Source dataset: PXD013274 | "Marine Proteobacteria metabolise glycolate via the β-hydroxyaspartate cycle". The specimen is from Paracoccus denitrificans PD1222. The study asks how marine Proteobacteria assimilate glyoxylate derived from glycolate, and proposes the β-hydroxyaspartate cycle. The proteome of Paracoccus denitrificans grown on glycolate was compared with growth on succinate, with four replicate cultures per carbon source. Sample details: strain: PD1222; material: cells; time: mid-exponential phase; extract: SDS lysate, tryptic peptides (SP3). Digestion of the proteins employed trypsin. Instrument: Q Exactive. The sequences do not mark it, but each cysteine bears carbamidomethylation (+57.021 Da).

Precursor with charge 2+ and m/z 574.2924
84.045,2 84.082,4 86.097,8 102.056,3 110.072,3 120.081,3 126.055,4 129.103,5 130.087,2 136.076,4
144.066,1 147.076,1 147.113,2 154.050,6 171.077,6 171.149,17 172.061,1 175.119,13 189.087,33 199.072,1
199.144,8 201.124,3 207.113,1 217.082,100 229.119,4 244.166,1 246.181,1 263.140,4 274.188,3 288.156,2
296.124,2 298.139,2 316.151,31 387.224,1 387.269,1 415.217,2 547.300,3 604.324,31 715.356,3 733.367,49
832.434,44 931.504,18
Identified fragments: 175.119: y1+ +R | 274.188: y2+ +V | 387.269: y3+ +I | 547.300: y4+ +C | 604.324: y5+ +G | 733.367: y6+ +E | 832.434: y7+ +V | 931.504: y8+ +V | 217.082: b2+ +SE | 316.151: b3+ +V | 415.217: b4+ +V | 715.356: y6-H2O+ | 199.072: b2-H2O+ | 298.139: b3-H2O+ | 189.087: a2+ | 288.156: a3+ | 387.224: a4+ | 171.149: int VV-CO | 199.144: int VV | 201.124: int EV-CO | 229.119: int EV | 84.045: imm(E-H2O) | 86.097: imm(L/I) | 102.056: imm(E)
Top hit: SEVVEGCIVR (confident)
Mods: only the fixed ones; Formula: C47H82N14O17S; Mass error: -0.1 ppm; Share of listed intensity explained: 88%; Cleavages seen: 8 of 9; Source protein: 2,3,4,5-tetrahydropyridine-2,6-dicarboxylate N-succinyltransferase (dapD, A1B507); Protein's organism: Paracoccus denitrificans; Measured neutral mass: 1146.570 Da; Residues the ladder does not order: S1-E2